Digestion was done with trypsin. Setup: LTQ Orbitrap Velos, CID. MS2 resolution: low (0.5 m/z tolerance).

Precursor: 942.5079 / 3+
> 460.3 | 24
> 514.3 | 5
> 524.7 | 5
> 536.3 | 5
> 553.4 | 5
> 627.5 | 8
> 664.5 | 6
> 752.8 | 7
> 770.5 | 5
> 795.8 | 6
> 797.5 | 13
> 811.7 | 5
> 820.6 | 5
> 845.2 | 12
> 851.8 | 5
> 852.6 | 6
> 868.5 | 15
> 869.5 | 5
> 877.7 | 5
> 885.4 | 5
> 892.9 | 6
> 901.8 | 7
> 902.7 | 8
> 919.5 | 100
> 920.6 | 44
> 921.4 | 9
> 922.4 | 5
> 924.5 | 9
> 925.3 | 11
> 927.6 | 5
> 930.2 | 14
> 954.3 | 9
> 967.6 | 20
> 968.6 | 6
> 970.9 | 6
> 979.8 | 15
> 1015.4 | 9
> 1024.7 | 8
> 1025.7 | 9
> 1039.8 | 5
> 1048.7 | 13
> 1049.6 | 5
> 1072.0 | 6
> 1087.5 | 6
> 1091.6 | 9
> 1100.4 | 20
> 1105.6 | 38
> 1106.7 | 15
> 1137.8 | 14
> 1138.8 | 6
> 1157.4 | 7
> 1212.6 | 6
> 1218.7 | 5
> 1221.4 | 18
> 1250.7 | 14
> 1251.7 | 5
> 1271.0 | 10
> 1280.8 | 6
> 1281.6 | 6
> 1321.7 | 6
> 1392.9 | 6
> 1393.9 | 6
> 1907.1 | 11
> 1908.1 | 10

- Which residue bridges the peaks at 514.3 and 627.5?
  A difference of 113.2 is observed; it matches leucine or isoleucine (L/I), residue mass 113.1.

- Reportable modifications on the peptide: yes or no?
  Yep: oxidation on M27.

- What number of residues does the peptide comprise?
  Its length is 28 residues.

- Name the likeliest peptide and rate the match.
  DGLVEIGLAVGIIAAQSIGEPGTQLTM(ox)R [confident]

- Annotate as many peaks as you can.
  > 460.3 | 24 [y8++]
> 514.3 | 5 [b5]
> 524.7 | 5 [y9++]
> 536.3 | 5 [y4]
> 553.4 | 5 [y10++]
> 627.5 | 8 [b6]
> 664.5 | 6 [y5]
> 752.8 | 7 [?]
> 770.5 | 5 [?]
> 795.8 | 6 [?]
> 797.5 | 13 [b8]
> 811.7 | 5 [?]
> 820.6 | 5 [?]
> 845.2 | 12 [y16++]
> 851.8 | 5 [?]
> 852.6 | 6 [?]
> 868.5 | 15 [b9]
> 869.5 | 5 [b9 isotope]
> 877.7 | 5 [?]
> 885.4 | 5 [?]
> 892.9 | 6 [?]
> 901.8 | 7 [y17++]
> 902.7 | 8 [?]
> 919.5 | 100 [y8]
> 920.6 | 44 [y8 isotope]
> 921.4 | 9 [?]
> 922.4 | 5 [?]
> 924.5 | 9 [?]
> 925.3 | 11 [?]
> 927.6 | 5 [?]
> 930.2 | 14 [y18++]
> 954.3 | 9 [b20++]
> 967.6 | 20 [b10]
> 968.6 | 6 [b10 isotope]
> 970.9 | 6 [?]
> 979.8 | 15 [y19++]
> 1015.4 | 9 [y20++]
> 1024.7 | 8 [b11]
> 1025.7 | 9 [?]
> 1039.8 | 5 [?]
> 1048.7 | 13 [y9]
> 1049.6 | 5 [y9 isotope]
> 1072.0 | 6 [?]
> 1087.5 | 6 [?]
> 1091.6 | 9 [?]
> 1100.4 | 20 [y22++]
> 1105.6 | 38 [y10]
> 1106.7 | 15 [y10 isotope]
> 1137.8 | 14 [b12]
> 1138.8 | 6 [b12 isotope]
> 1157.4 | 7 [?]
> 1212.6 | 6 [?]
> 1218.7 | 5 [y11]
> 1221.4 | 18 [y24++]
> 1250.7 | 14 [b13]
> 1251.7 | 5 [b13 isotope]
> 1271.0 | 10 [y25++]
> 1280.8 | 6 [?]
> 1281.6 | 6 [?]
> 1321.7 | 6 [b14]
> 1392.9 | 6 [b15]
> 1393.9 | 6 [b15 isotope]
> 1907.1 | 11 [b20]
> 1908.1 | 10 [b20 isotope]

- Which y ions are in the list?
  y4, y5, y8, y9, y10, y11, y16, y17, y18, y19, y20, y22, y24 and y25.